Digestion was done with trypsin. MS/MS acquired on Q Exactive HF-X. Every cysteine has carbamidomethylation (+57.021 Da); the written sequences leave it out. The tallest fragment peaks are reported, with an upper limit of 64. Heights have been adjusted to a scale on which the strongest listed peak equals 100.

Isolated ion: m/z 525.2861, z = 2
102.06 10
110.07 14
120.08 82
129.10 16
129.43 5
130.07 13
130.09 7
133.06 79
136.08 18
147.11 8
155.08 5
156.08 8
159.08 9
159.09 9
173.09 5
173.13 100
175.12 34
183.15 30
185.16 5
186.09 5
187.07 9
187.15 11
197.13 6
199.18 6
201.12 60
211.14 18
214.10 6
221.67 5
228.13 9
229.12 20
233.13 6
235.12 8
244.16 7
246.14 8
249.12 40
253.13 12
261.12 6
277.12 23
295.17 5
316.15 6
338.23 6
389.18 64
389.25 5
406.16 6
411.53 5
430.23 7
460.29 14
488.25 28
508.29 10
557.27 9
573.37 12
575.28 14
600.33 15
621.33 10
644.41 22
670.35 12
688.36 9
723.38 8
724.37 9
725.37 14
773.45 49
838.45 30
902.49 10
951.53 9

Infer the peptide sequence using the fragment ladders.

The precursor m/z of 525.2861 at charge 2+ translates to a neutral mass of 1048.558 Da.

y series from the C-terminal end, starting value H2O + H+ (19.018):
y1 175.12: +156.10 = R
y3 389.25: +214.13 = a gap that may be L/I + T (this step gives no order)
y4 460.29: +71.04 = A
y5 573.37: +113.08 = L/I
y6 644.41: +71.04 = A
y7 773.45: +129.04 = E
y8 902.49: +129.04 = E
From the last y ion up to MH+: 147.07 = F

b ladder from the N-terminus, baseline proton = 1.007:
b2 277.12: +276.11 = a gap that may be E + F (this step gives no order)
b3 406.16: +129.04 = E

Sequence with mass gaps: FEEALA<gap 214.13>R. L is written for L/I.

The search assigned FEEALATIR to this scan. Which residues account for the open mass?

214.13 = TI (calculated 214.132)
The whole peptide comes to 1048.555 Da, against 1048.558 measured.

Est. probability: 99%
What each peak is: 102.06 imm(E), 120.08 imm(F), 175.12 y1+, 249.12 a2+, 277.12 b2+, 389.25 y3+, 406.16 b3+, 460.29 y4+, 573.37 y5+, 644.41 y6+, 773.45 y7+, 902.49 y8+